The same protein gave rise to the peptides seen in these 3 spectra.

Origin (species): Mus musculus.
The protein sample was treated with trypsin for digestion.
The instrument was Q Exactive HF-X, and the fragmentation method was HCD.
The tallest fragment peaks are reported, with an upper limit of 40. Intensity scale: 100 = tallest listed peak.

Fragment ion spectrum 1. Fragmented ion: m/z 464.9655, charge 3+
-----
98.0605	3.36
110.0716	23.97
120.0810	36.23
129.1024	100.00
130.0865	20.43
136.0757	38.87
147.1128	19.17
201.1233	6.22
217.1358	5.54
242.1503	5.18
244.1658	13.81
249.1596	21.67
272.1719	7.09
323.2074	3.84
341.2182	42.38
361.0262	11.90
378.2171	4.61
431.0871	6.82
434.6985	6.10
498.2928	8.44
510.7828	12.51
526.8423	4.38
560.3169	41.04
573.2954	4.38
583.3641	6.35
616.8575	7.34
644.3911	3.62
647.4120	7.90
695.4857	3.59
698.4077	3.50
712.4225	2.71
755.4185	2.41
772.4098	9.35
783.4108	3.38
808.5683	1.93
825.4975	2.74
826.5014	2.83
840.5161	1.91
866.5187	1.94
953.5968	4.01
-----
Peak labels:
y1 +K: 147.11
y2 +P: 244.17
y3 +P: 341.22
y6 +KLL: 695.49
y7 +L: 808.57
y10++ +EEV: 583.36
y11++ +K: 647.41
b6: 698.41
b7 +K: 826.50
b9++ +LL: 526.84
y1-H2O: 129.10
y1-NH3: 130.09
y3-H2O: 323.21
Peptide call: VKEEVLKLLPPK (0.99)

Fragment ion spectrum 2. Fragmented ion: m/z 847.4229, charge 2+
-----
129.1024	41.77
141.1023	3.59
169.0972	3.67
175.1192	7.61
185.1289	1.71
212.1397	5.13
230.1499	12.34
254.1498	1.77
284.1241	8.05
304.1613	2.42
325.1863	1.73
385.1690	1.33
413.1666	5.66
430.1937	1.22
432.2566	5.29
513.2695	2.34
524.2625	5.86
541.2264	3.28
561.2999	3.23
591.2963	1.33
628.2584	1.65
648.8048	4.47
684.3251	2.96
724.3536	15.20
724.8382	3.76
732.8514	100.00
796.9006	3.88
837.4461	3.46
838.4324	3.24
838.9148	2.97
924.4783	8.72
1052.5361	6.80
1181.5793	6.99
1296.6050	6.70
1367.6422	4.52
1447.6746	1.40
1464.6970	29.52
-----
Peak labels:
y1 +R: 175.12
y2 +E: 304.16
y3 +K: 432.26
y4 +E: 561.30
y6 +IY: 837.45
y7 +S: 924.48
y8 +Q: 1052.54
y9 +E: 1181.58
y9++: 591.30
y10 +D: 1296.61
y10++: 648.80
y11 +A: 1367.64
y11++: 684.33
y12 +P: 1464.70
y12++: 732.85
y13++ +K: 796.90
b2 +TK: 230.15
b5 +PAD: 513.27
y12-NH3: 1447.67
b2-H2O: 212.14
p-NH3++: 838.91
internal PA-CO: 141.10
internal PA: 169.10
internal PAD: 284.12
internal PADE: 413.17
internal PADEQ: 541.23
internal PADEQS: 628.26
Peptide call: TKPADEQSIYEKER (0.99)

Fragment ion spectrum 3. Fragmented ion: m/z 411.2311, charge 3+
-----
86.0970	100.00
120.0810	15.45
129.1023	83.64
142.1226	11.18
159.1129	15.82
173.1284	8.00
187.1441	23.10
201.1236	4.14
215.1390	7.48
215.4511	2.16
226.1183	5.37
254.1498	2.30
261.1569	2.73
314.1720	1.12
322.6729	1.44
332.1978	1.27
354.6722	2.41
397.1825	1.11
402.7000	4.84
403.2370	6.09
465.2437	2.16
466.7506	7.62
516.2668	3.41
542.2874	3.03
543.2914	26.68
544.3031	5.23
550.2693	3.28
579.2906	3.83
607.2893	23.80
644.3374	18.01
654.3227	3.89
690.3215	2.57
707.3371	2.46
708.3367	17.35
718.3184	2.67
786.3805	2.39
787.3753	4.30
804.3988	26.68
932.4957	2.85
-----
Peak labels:
y2 +NK: 261.16
y4 +GF: 465.24
y5 +N: 579.29
y6 +Q: 707.34
y7 +P: 804.40
y7++: 402.70
y8 +K: 932.50
y8++: 466.75
b2 +IS: 201.12
b10++: 543.29
y1-H2O: 129.10
y6-NH3: 690.32
y7-NH3: 787.38
a2: 173.13
internal PQ: 226.12
internal PQNG: 397.18
L/I immonium: 86.10
F immonium: 120.08
Peptide call: ISVKPQNGFNK (0.99)

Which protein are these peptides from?
SWI/SNF-related matrix-associated actin-dependent regulator of chromatin subfamily A containing DEAD/H box 1 (Smarcad1, Q04692).

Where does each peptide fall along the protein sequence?
ISVKPQNGFNK (327-337), TKPADEQSIYEKER (689-702), VKEEVLKLLPPK (718-729).

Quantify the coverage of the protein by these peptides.
They account for 37 of the protein's 1021 residues (4%).